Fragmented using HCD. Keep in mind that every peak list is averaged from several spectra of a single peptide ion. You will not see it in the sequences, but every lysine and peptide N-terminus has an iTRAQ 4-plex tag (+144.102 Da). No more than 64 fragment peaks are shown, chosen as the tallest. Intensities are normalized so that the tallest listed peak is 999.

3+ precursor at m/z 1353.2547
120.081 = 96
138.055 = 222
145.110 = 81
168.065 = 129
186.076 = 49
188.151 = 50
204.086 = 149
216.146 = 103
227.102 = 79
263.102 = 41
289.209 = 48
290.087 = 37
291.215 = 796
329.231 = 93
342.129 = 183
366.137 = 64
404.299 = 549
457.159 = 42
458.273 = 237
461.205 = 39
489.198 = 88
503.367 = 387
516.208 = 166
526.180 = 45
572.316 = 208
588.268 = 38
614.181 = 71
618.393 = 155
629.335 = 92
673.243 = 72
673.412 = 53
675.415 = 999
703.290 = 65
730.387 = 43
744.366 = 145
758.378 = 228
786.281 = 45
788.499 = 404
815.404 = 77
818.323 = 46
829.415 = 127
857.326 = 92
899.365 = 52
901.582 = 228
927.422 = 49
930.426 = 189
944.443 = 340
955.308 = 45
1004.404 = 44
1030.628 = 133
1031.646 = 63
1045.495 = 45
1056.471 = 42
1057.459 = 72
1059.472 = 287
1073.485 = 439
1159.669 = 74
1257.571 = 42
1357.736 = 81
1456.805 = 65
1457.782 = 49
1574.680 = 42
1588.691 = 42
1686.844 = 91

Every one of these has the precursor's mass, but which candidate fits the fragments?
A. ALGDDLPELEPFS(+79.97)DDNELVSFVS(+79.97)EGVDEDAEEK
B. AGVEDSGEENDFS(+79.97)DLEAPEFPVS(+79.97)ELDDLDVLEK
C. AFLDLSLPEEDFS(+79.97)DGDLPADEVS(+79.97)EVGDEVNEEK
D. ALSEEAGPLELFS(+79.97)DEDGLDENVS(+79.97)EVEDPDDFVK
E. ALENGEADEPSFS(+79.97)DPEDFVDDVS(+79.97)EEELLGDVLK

Final answer: E, ALENGEADEPSFS(+79.97)DPEDFVDDVS(+79.97)EEELLGDVLK. Matched b and y fragment ions: 3 for A, 2 for B, 2 for C, 3 for D and 19 for E.

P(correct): 0.90
Lower-ranked matches: ALENGEADEPS(+79.97)FSDPEDFVDDVS(+79.97)EEELLGDVLK, probability 0.10
Fragment assignments for the leading candidate: 120.081 -> imm. F, 145.110 -> tag ion, 188.151 -> a1, 216.146 -> b1, 227.102 -> internal EP, 263.102 -> internal DF, 291.215 -> y1, 329.231 -> b2, 342.129 -> internal DEP, 404.299 -> y2, 457.159 -> internal DPED, 458.273 -> b3, 461.205 -> internal EPSF, 489.198 -> internal PEDF, 503.367 -> y3, 572.316 -> b4, 588.268 -> internal PEDFV, 614.181 -> internal PSFS(+79.97)D, 618.393 -> y4, 629.335 -> b5, 675.415 -> y5, 703.290 -> internal PEDFVD, 730.387 -> a6, 758.378 -> b6, 788.499 -> y6, 829.415 -> b7, 901.582 -> y7, 927.422 -> b8-17, 944.443 -> b8, 1030.628 -> y8, 1031.646 -> y8 13C, 1045.495 -> a9, 1073.485 -> b9, 1159.669 -> y9, 1257.571 -> b11, 1357.736 -> y11-98, 1456.805 -> y12-98, 1588.691 -> b14-98, 1686.844 -> y14-98